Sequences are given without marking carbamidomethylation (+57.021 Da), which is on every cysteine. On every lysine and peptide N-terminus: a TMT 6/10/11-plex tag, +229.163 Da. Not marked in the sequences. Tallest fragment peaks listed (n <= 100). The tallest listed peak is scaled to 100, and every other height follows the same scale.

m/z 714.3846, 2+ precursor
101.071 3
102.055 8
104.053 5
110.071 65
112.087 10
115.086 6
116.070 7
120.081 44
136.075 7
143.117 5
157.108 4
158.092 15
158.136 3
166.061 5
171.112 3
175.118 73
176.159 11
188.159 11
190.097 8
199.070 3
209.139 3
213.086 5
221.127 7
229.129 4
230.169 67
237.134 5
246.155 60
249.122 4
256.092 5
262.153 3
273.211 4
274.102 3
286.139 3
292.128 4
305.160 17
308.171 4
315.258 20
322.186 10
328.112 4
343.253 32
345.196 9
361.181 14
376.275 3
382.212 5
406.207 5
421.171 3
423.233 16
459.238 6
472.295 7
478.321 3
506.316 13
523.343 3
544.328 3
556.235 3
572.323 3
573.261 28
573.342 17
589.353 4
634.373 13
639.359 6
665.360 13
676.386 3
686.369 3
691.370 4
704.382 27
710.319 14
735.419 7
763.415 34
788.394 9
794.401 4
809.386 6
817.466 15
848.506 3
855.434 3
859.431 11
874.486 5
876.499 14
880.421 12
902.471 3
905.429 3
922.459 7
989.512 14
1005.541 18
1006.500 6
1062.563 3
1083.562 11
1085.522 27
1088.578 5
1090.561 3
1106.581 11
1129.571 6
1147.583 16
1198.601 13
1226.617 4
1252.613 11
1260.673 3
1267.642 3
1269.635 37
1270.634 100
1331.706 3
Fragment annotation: y1 at 175.118, y2 at 322.186, y3 at 423.233, y5 at 665.360, y6 at 794.401, y7 at 922.459, y8 at 1085.522, b1 at 343.253, b2 at 506.316, b3 at 634.373, b4 at 763.415, b5 at 876.499, b6 at 1005.541, b7 at 1106.581, y1-H2O at 157.108, y1-NH3 at 158.092, y2-NH3 at 305.160, y3-NH3 at 406.207, y7-NH3 at 905.429, b7-H2O at 1088.578, a1 at 315.258, a2 at 478.321, a4 at 735.419, a5 at 848.506, int. YQE at 421.171, Imm-Q at 101.071, Imm-E at 102.055, Imm-R-NH3 at 112.087, Imm-F at 120.081, Imm-Y at 136.075, whole tag at 230.169
Top hit: LYQEIETFR
Confidence in the match: fairly confident
Monoisotopic mass: 1426.7659 Da; Mass error: -7.9 ppm; Matched intensity: 42%; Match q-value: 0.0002; From protein: AH domain-containing protein (NEMVEDRAFT_v1g228048, A7RHY1); Residues: 135-143; Species: Nematostella vectensis; Residues whose order the peaks leave open: none

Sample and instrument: Sample origin: Nematostella vectensis. Sample details: material: decellularized mesoglea (extracellular matrix). Proteolysis was carried out with trypsin. Source instrument: Q Exactive.